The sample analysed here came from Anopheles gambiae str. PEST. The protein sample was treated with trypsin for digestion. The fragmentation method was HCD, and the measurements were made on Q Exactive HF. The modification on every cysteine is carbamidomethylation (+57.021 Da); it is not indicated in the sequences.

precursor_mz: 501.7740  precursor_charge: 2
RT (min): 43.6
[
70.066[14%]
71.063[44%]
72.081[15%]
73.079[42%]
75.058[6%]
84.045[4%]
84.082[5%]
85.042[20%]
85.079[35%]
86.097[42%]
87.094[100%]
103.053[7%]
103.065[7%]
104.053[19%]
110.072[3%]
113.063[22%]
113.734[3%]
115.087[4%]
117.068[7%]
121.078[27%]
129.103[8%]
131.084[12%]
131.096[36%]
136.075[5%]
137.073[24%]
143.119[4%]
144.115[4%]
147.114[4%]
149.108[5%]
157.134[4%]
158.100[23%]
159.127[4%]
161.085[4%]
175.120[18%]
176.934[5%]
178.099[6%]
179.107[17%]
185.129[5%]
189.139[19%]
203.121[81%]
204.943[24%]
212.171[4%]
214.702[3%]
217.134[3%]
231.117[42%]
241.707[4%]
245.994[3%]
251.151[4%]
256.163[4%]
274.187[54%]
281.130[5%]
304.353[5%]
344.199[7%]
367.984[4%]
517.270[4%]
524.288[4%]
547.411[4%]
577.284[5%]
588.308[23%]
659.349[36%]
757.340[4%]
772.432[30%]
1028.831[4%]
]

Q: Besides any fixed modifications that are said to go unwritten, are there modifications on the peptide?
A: None.

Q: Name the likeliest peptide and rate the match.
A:
* MVLAAAGDVR (confidence 99%)

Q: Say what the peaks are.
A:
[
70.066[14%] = ?
71.063[44%] = ?
72.081[15%] = imm V
73.079[42%] = ?
75.058[6%] = ?
84.045[4%] = ?
84.082[5%] = ?
85.042[20%] = ?
85.079[35%] = ?
86.097[42%] = imm L/I
87.094[100%] = ?
103.053[7%] = ?
103.065[7%] = ?
104.053[19%] = imm M
110.072[3%] = ?
113.063[22%] = ?
113.734[3%] = ?
115.087[4%] = ?
117.068[7%] = ?
121.078[27%] = ?
129.103[8%] = ?
131.084[12%] = ?
131.096[36%] = ?
136.075[5%] = ?
137.073[24%] = ?
143.119[4%] = ?
144.115[4%] = ?
147.114[4%] = ?
149.108[5%] = ?
157.134[4%] = ?
158.100[23%] = ?
159.127[4%] = ?
161.085[4%] = ?
175.120[18%] = y1
176.934[5%] = ?
178.099[6%] = ?
179.107[17%] = ?
185.129[5%] = ?
189.139[19%] = ?
203.121[81%] = a2
204.943[24%] = ?
212.171[4%] = ?
214.702[3%] = ?
217.134[3%] = ?
231.117[42%] = b2
241.707[4%] = ?
245.994[3%] = ?
251.151[4%] = ?
256.163[4%] = internal LAA
274.187[54%] = y2
281.130[5%] = ?
304.353[5%] = ?
344.199[7%] = b3
367.984[4%] = ?
517.270[4%] = y5
524.288[4%] = ?
547.411[4%] = ?
577.284[5%] = ?
588.308[23%] = y6
659.349[36%] = y7
757.340[4%] = ?
772.432[30%] = y8
1028.831[4%] = ?
]

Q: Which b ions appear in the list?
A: b2 and b3.

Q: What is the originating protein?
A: AGAP005558-PA (1276241, Q7Q716), residues 222 to 231.